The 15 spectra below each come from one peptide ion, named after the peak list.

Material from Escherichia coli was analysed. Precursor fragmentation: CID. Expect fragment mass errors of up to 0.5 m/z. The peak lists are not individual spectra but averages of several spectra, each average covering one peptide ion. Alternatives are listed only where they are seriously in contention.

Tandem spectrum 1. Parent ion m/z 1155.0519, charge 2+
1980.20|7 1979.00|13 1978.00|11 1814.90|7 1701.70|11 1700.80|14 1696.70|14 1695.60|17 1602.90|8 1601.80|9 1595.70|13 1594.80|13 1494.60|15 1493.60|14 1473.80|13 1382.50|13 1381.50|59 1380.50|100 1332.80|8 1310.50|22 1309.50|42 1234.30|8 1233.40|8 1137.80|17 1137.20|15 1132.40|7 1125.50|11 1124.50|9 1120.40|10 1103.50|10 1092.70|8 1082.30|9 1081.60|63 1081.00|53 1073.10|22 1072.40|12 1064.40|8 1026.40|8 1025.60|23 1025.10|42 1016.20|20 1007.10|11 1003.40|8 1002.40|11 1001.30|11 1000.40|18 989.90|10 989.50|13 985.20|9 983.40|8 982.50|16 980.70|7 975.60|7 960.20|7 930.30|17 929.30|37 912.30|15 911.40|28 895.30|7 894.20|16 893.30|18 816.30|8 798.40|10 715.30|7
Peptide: SENGLLTTIAC[+57.0215]GPTGEVNYALE (0.99)
Mods: carbamidomethylation on C11 | Protein's organism: Escherichia coli
Assigned peaks: [(715.30, "b7"), (798.40, "b8-H2O"), (816.30, "b8"), (911.40, "b9-H2O"), (929.30, "b9"), (930.30, "b9 isotope"), (982.50, "b10-H2O"), (1000.40, "b10"), (1001.30, "b10 isotope"), (1092.70, "y10"), (1309.50, "y12"), (1310.50, "y12 isotope"), (1380.50, "y13"), (1381.50, "y13 isotope"), (1493.60, "y14"), (1494.60, "y14 isotope"), (1594.80, "y15"), (1595.70, "y15 isotope"), (1601.80, "b16"), (1602.90, "b16 isotope"), (1695.60, "y16"), (1696.70, "y16 isotope"), (1700.80, "b17"), (1701.70, "b17 isotope"), (1814.90, "b18"), (1978.00, "b19")]

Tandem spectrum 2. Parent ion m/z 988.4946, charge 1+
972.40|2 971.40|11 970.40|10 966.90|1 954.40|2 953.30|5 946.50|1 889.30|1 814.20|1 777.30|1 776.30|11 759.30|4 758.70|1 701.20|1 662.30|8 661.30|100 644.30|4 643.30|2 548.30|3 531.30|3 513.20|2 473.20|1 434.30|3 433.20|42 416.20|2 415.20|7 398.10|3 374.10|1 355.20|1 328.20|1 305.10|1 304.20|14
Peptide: VLDIDEER (0.99)
Mods: none | Protein's organism: Escherichia coli
Assigned peaks: [(304.20, "y2"), (433.20, "y3"), (434.30, "y3 isotope"), (548.30, "y4"), (661.30, "y5"), (662.30, "y5 isotope"), (776.30, "y6"), (777.30, "y6 isotope"), (970.40, "prec-H2O"), (971.40, "prec-NH3")]

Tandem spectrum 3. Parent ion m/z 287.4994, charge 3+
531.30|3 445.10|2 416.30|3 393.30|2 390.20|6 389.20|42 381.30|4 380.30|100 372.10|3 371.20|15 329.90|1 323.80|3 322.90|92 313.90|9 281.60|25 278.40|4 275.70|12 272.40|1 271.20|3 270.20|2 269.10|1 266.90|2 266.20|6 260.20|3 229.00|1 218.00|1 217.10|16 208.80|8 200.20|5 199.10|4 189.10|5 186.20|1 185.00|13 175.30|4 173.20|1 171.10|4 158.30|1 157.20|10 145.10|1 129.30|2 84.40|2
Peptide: TDIDKIR (0.99)
Mods: none | Protein's organism: Escherichia coli
Assigned peaks: [(157.20, "y1-H2O"), (175.30, "y1"), (189.10, "a2"), (199.10, "b2-H2O"), (208.80, "y3++"), (217.10, "b2"), (266.20, "y4++"), (271.20, "y2-NH3"), (281.60, "prec-H2O+++"), (313.90, "y5-H2O++"), (322.90, "y5++"), (371.20, "y6-H2O++"), (380.30, "y6++"), (416.30, "y3"), (531.30, "y4")]

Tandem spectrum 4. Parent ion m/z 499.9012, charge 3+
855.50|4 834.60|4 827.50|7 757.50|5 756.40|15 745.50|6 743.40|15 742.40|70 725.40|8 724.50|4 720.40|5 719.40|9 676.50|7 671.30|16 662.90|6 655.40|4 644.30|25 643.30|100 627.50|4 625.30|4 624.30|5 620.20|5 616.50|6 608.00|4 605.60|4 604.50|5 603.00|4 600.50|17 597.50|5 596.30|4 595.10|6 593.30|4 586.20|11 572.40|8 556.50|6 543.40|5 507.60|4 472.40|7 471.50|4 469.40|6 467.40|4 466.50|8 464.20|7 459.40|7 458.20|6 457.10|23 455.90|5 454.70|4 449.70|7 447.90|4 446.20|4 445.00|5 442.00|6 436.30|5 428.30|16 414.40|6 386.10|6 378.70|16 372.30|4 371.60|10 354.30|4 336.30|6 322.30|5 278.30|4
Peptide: VGEENAAALGEYM[+15.9949]K (0.90)
Mods: oxidation on M13 | Protein's organism: Escherichia coli
Assigned peaks: [(371.60, "b8++"), (378.70, "y6++"), (428.30, "b9++"), (457.10, "y3 or b10++"), (586.20, "y4"), (600.50, "b6"), (643.30, "y5"), (644.30, "y5 isotope"), (671.30, "b7 or y12++"), (742.40, "b8"), (743.40, "b8 isotope"), (756.40, "y6"), (757.50, "y6 isotope"), (827.50, "y7"), (855.50, "b9")]

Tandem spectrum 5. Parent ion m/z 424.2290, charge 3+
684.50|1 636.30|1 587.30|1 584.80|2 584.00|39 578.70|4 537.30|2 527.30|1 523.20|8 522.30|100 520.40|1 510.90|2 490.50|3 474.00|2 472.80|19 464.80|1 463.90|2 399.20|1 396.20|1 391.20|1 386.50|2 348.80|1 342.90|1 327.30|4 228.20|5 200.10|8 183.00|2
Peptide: NLVM[+15.9949]LFQPHR (0.99)
Mods: oxidation on M4 | Protein's organism: Escherichia coli
Assigned peaks: [(200.10, "a2"), (228.20, "b2"), (327.30, "b3"), (386.50, "y9+++"), (472.80, "y7++"), (522.30, "y8++")]

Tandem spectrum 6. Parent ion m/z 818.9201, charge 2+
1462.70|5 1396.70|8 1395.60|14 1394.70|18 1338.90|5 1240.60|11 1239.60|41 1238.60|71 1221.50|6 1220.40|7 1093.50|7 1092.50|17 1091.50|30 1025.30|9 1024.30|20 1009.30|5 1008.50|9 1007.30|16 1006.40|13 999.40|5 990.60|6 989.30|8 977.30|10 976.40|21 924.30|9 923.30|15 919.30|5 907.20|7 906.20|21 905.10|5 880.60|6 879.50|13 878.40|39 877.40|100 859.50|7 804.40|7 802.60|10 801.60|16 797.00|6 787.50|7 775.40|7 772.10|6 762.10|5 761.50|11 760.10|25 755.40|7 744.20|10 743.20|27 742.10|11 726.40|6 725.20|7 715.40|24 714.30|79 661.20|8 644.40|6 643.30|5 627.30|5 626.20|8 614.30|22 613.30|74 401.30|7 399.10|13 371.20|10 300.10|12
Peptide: NQGVFDVYTPDILR (0.99)
Mods: none | Protein's organism: Escherichia coli
Assigned peaks: [(300.10, "b3"), (371.20, "a4"), (399.10, "b4"), (401.30, "y3"), (613.30, "y5"), (614.30, "y5 isotope"), (643.30, "b6-H2O"), (661.20, "b6"), (714.30, "y6"), (715.40, "y6 isotope"), (743.20, "b7-NH3"), (744.20, "b7-NH3 isotope"), (762.10, "y13++"), (859.50, "y7-H2O"), (877.40, "y7"), (878.40, "y7 isotope"), (923.30, "b8"), (924.30, "b8 isotope"), (976.40, "y8"), (977.30, "y8 isotope"), (1006.40, "b9-H2O"), (1007.30, "b9-NH3"), (1024.30, "b9"), (1025.30, "b9 isotope"), (1091.50, "y9"), (1092.50, "y9 isotope"), (1238.60, "y10"), (1239.60, "y10 isotope"), (1394.70, "y12"), (1395.60, "y12 isotope"), (1462.70, "b13")]

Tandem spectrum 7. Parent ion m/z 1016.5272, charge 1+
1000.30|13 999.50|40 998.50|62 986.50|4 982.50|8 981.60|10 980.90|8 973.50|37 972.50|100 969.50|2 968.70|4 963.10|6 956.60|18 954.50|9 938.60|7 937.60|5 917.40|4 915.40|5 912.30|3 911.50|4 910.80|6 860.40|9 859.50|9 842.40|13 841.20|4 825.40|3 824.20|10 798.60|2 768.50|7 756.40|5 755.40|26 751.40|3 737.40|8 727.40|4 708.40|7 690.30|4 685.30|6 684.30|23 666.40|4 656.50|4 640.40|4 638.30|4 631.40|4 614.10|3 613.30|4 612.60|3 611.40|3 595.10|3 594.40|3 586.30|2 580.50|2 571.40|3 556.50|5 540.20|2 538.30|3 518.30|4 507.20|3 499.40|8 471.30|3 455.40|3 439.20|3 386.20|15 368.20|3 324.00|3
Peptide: TFHIGGAASR (0.99)
Mods: none | Protein's organism: Escherichia coli
Assigned peaks: [(386.20, "b3 or y4-H2O"), (499.40, "b4"), (684.30, "b7"), (685.30, "b7 isotope"), (755.40, "b8"), (756.40, "b8 isotope"), (842.40, "b9"), (998.50, "prec-H2O")]

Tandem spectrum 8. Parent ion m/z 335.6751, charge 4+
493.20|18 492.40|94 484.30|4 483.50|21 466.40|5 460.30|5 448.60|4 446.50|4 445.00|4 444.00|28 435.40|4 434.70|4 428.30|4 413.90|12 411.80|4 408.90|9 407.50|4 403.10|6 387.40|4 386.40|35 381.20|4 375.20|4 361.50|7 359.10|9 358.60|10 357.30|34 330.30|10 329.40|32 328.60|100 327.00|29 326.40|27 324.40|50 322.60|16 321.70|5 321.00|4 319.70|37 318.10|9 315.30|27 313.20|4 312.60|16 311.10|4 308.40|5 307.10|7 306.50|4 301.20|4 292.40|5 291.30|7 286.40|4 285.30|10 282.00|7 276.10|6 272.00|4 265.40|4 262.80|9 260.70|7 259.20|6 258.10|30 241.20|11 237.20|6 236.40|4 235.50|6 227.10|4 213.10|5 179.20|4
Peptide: TRVPDM[+15.9949]SAYRK (0.99)
Mods: oxidation on M6 | Protein's organism: Escherichia coli
Assigned peaks: [(241.20, "b2-NH3"), (258.10, "b2"), (285.30, "b5++ or y2-H2O"), (312.60, "y5++"), (328.60, "y8+++"), (357.30, "b3"), (358.60, "b6++"), (386.40, "y6++"), (444.00, "y7++"), (492.40, "y8++")]

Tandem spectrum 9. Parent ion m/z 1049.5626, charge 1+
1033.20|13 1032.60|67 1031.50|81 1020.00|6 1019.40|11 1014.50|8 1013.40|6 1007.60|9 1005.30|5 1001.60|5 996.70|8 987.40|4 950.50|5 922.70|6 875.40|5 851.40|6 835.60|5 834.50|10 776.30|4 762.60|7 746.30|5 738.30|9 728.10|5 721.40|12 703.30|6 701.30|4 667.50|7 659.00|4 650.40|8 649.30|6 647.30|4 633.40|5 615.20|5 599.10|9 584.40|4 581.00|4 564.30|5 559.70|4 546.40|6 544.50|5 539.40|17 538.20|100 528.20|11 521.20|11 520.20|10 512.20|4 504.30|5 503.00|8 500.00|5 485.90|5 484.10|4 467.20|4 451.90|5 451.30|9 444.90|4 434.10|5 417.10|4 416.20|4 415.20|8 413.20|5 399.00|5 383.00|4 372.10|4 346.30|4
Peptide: VVIAESFER (0.99)
Mods: none | Protein's organism: Escherichia coli
Assigned peaks: [(451.30, "y3"), (520.20, "y4-H2O"), (521.20, "y4-NH3"), (538.20, "y4"), (599.10, "b6"), (738.30, "y6"), (1031.50, "prec-H2O")]

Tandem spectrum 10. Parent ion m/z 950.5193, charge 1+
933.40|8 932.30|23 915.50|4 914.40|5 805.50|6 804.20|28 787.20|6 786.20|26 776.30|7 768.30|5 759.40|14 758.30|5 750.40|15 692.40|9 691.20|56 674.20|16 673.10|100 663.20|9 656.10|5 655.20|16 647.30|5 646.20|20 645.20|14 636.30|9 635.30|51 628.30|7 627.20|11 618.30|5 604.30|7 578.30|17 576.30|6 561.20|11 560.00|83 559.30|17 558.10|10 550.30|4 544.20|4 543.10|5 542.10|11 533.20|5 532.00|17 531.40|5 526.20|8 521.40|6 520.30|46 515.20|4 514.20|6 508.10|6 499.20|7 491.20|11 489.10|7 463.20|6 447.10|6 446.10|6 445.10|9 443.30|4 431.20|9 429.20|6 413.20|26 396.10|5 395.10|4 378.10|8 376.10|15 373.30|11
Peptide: SLDDFLIK (0.99)
Mods: none | Protein's organism: Escherichia coli
Assigned peaks: [(373.30, "y3"), (413.20, "b4-H2O"), (431.20, "b4"), (520.30, "y4"), (521.40, "y4 isotope"), (560.00, "b5-H2O"), (578.30, "b5"), (635.30, "y5"), (636.30, "y5 isotope"), (663.20, "a6"), (673.10, "b6-H2O"), (674.20, "b6-H2O isotope"), (691.20, "b6"), (750.40, "y6"), (804.20, "b7")]

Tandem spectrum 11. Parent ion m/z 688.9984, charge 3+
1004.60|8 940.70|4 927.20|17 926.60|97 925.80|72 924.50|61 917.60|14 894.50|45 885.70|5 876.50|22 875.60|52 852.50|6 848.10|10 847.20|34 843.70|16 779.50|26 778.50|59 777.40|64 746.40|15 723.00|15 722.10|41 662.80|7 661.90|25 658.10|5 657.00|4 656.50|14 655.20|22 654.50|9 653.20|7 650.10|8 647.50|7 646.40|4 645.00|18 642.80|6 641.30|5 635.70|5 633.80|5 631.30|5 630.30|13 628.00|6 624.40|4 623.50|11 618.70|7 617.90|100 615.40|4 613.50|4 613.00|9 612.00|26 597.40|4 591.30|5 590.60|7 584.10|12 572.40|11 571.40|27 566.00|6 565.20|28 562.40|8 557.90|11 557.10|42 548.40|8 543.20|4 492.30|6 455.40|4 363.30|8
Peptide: TLTGHLAM[+15.9949]YHFSPTETSR (0.99)
Mods: oxidation on M8 | Protein's organism: Escherichia coli
Assigned peaks: [(363.30, "y3"), (562.40, "b10-H2O++ or b15-H2O+++"), (565.20, "y14+++"), (571.40, "b10++"), (584.10, "y15+++"), (617.90, "y16+++"), (623.50, "b6"), (624.40, "b6 isotope"), (645.00, "b11++"), (722.10, "y12++"), (777.40, "y7"), (847.20, "y14++"), (875.60, "y15++"), (924.50, "y8"), (925.80, "y16++"), (1004.60, "b9")]

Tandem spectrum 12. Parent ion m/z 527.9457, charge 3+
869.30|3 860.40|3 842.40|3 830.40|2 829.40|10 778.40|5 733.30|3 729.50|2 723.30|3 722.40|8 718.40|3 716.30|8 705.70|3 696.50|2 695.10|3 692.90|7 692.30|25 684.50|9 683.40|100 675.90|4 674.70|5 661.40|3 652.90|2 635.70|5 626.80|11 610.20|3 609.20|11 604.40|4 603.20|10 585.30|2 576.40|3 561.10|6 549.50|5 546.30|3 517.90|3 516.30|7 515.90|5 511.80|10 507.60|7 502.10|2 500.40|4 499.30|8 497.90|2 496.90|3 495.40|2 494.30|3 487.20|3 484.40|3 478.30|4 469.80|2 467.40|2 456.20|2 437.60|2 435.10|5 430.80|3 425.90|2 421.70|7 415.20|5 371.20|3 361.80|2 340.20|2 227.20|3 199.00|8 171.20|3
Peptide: VVITATQM[+15.9949]LDSM[+15.9949]IK (0.99)
Mods: oxidation on M8 and oxidation on M12 | Protein's organism: Escherichia coli
Assigned peaks: [(199.00, "b2"), (494.30, "y4"), (499.30, "y8++"), (609.20, "y5"), (610.20, "y5 isotope"), (626.80, "y11-H2O++"), (683.40, "y12-H2O++"), (692.30, "y12++"), (722.40, "y6"), (723.30, "y6 isotope"), (860.40, "b8"), (869.30, "y7")]

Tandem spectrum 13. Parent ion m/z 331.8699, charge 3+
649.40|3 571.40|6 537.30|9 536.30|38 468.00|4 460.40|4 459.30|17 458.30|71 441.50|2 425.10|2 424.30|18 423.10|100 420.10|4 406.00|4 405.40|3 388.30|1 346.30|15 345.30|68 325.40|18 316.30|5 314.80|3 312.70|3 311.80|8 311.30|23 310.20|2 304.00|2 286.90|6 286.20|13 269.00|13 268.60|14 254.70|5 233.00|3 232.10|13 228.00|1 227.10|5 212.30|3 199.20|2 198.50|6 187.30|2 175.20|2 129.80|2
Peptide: REHILLGR (0.99)
Mods: none
Assigned peaks: [(175.20, "y1"), (232.10, "y2"), (268.60, "b4++"), (286.20, "b2 or y5++"), (325.40, "b5++"), (345.30, "y3"), (423.10, "b3"), (424.30, "b3 isotope"), (458.30, "y4"), (459.30, "y4 isotope"), (536.30, "b4"), (537.30, "b4 isotope"), (571.40, "y5"), (649.40, "b5")]

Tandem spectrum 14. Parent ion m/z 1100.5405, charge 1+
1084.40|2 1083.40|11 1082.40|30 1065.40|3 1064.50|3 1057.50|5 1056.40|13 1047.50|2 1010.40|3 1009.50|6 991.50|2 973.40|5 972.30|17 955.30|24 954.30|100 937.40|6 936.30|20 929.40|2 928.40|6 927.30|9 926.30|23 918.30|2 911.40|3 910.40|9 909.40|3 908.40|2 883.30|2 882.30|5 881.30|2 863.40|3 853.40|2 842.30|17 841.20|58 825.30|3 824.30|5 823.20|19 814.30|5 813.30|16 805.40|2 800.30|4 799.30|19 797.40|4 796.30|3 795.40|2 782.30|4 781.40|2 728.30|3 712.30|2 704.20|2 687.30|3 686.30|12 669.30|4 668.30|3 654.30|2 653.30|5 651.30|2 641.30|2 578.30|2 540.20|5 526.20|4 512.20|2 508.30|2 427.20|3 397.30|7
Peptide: TAEIC[+57.0215]EHLK (0.99)
Mods: carbamidomethylation on C5 | Protein's organism: Escherichia coli
Assigned peaks: [(686.30, "y5 or b6-H2O"), (799.30, "y6"), (800.30, "y6 isotope"), (813.30, "a7"), (823.20, "b7-H2O"), (824.30, "b7-H2O isotope"), (841.20, "b7"), (842.30, "b7 isotope"), (910.40, "y7-H2O"), (911.40, "y7-H2O isotope"), (926.30, "a8"), (936.30, "b8-H2O"), (937.40, "b8-H2O isotope"), (954.30, "b8"), (955.30, "b8 isotope"), (1082.40, "prec-H2O")]

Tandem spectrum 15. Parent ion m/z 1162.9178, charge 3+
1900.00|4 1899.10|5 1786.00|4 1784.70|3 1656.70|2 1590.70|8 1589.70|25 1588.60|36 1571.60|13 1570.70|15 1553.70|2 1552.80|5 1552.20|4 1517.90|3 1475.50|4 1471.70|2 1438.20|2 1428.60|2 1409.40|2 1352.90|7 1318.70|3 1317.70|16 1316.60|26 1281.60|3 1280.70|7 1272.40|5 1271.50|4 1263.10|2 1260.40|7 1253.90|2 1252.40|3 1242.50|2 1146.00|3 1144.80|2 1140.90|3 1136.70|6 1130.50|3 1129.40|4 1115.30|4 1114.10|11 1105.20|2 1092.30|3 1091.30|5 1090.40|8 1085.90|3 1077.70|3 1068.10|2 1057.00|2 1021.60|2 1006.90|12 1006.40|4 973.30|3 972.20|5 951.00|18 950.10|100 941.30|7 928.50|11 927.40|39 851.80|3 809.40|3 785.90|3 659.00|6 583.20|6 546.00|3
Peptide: VNVAAGTGISNYINTIPVEEQPEYPGNLELER (0.90)
Mods: none | Protein's organism: Escherichia coli
Assigned peaks: [(785.90, "b16-H2O++"), (851.80, "y14++"), (927.40, "y8"), (928.50, "y8 isotope"), (950.10, "y16++"), (1006.90, "y17++"), (1057.00, "y18++"), (1085.90, "b21++"), (1090.40, "y9"), (1091.30, "y9 isotope"), (1114.10, "y19++"), (1129.40, "b12-H2O"), (1130.50, "b12-H2O isotope"), (1242.50, "b13-H2O"), (1260.40, "b13"), (1271.50, "b24-H2O++"), (1280.70, "b24++"), (1316.60, "y11"), (1317.70, "y11 isotope"), (1475.50, "b15"), (1552.20, "y28++"), (1570.70, "b16-H2O"), (1571.60, "b16-H2O isotope"), (1588.60, "b16"), (1589.70, "b16 isotope"), (1656.70, "b31++")]